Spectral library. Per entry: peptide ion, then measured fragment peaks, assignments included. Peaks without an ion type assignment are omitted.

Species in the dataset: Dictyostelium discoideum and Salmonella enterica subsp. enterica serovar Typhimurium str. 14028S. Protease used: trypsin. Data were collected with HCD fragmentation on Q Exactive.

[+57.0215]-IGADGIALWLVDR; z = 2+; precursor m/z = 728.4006
143.12(10000) a1+
175.12(2515) y1+
200.14(666) a2+
228.13(3467) b2+
299.17(450) b3+
389.21(363) y3+
414.19(413) b4+
471.22(686) b5+
655.34(707) b7+
688.37(1696) y5+
801.47(761) y6+
872.50(3982) y7+
1042.58(1592) y9+
1157.61(1316) y10+
1228.65(1481) y11+
1285.69(3391) y12+
Assignment confidence: 85%